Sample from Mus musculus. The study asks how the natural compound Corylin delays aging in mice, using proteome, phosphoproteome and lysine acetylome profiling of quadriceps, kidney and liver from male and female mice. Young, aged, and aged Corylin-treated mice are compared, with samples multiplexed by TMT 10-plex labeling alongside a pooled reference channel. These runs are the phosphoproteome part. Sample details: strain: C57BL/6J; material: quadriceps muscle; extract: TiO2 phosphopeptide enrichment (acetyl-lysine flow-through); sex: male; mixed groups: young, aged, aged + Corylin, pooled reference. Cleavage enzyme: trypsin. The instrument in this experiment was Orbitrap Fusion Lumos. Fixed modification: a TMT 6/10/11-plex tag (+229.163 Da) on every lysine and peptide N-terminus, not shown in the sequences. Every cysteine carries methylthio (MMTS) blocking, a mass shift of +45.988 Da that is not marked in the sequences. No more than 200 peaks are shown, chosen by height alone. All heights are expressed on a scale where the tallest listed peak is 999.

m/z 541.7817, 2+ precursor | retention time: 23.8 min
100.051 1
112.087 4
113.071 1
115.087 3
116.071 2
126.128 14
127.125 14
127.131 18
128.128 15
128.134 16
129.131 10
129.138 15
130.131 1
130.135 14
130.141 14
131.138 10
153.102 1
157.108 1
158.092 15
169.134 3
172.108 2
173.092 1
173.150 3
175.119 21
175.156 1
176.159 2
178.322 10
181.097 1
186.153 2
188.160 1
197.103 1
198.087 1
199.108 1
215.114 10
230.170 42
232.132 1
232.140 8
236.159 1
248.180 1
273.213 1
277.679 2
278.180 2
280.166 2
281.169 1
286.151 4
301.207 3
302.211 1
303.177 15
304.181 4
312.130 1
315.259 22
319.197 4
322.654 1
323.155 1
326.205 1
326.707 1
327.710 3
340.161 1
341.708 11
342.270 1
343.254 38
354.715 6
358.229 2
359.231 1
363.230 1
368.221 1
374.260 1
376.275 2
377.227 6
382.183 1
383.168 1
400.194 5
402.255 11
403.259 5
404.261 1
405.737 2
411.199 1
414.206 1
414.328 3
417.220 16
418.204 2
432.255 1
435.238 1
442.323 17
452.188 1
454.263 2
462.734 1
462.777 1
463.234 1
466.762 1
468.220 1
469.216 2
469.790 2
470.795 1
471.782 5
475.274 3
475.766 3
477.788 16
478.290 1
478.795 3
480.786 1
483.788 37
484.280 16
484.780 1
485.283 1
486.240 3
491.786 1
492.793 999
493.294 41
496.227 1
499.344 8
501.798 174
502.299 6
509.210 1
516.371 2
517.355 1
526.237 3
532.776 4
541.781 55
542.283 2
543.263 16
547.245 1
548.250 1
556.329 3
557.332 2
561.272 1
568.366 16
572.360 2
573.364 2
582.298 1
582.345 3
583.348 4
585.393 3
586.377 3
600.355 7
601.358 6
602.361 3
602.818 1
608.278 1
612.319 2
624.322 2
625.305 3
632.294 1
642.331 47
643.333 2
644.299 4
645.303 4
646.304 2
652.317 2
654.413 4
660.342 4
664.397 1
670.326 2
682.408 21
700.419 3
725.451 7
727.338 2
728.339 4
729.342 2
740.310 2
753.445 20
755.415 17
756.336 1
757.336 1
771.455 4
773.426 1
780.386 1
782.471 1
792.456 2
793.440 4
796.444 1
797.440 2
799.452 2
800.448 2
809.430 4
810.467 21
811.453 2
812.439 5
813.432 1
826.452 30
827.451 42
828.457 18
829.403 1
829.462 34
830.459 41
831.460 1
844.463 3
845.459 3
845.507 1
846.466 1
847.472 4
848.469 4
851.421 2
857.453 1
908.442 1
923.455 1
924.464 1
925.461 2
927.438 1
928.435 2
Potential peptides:
* IVGS(+79.97)NAGR (very strong)
Modifications: phosphorylation on S4
Chemical formula: C39[13C]4H77N13[15N]O16P
Calculated monoisotopic mass: 1081.5484 Da
Error: +0.4 ppm
Bonds covered: 7 of 7
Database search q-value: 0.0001
Neutral mass: 1081.549 Da
Ions assigned:
| m/z | ion |
|---|---|
| 112.087 | imm R-NH3 |
| 126.128 | reporter |
| 127.125 | reporter |
| 127.131 | reporter |
| 128.128 | reporter |
| 128.134 | reporter |
| 129.131 | reporter |
| 129.138 | reporter |
| 130.131 | reporter |
| 130.135 | reporter |
| 130.141 | reporter |
| 131.138 | reporter |
| 157.108 | y1-H2O |
| 158.092 | y1-NH3 |
| 175.119 | y1 |
| 215.114 | y2-NH3 |
| 230.170 | tag ion |
| 232.140 | y2 |
| 286.151 | y3-NH3 |
| 303.177 | y3 |
| 304.181 | y3+i |
| 315.259 | a1 |
| 343.254 | b1 |
| 400.194 | y4-NH3 |
| 414.328 | a2 |
| 417.220 | y4 |
| 442.323 | b2 |
| 486.240 | y5-H3PO4 |
| 492.793 | prec-H3PO4²⁺ |
| 493.294 | prec-H3PO4²⁺+i |
| 499.344 | b3 |
| 532.776 | prec-H2O²⁺ |
| 541.781 | prec²⁺ |
| 542.283 | prec²⁺+i |
| 568.366 | b4-H3PO4 |
| 642.331 | y7-H3PO4 |
| 643.333 | y7-H3PO4+i |
| 682.408 | b5-H3PO4 |
| 740.310 | y7 |
| 753.445 | b6-H3PO4 |
| 780.386 | b5 |
| 810.467 | b7-H3PO4 |
| 851.421 | b6 |
| 908.442 | b7 |